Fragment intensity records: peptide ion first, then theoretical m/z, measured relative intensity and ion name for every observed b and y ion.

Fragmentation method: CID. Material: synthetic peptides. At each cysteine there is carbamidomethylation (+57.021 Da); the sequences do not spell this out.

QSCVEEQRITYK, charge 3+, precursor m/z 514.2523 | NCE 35
147.113	1	y1
155.592	1	y2^2
206.116	1	y3^2
216.098	1	b2
262.658	1	y4^2
310.176	3	y2
376.129	1	b3
404.737	69	y6^2
411.224	3	y3
469.259	53	y7^2
475.197	1	b4
533.780	100	y8^2
565.767	3	b9^2
583.314	27	y9^2
604.240	1	b5
616.290	1	b10^2
663.330	31	y10^2
697.822	20	b11^2
706.846	11	y11^2
733.282	1	b6
808.468	1	y6
861.341	1	b7
937.510	1	y7
1017.442	1	b8
1066.553	1	y8
1130.526	1	b9
1231.574	1	b10

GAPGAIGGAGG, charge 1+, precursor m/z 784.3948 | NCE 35
226.119	1	b3
261.119	1	y4
283.140	1	b4
318.141	1	y5
354.177	4	b5
431.225	6	y6
467.261	17	b6
502.262	2	y7
524.283	13	b7
559.283	1	y8
581.304	10	b8
652.341	44	b9
656.336	100	y9
709.363	21	b10
727.373	1	y10

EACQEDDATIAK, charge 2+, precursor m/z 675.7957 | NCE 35
201.087	1	b2
218.150	38	y2
331.234	29	y3
361.118	9	b3
367.190	1	y7^2
431.711	1	y8^2
432.282	35	y4
489.176	4	b4
495.741	8	y9^2
503.319	15	y5
575.756	100	y10^2
611.274	5	y11^2
618.219	30	b5
618.346	30	y6
733.246	76	b6
733.373	76	y7
848.273	2	b7
862.415	74	y8
919.310	4	b8
990.474	49	y9
1020.357	3	b9
1133.442	9	b10
1150.505	3	y10
1204.479	5	b11
1221.542	1	y11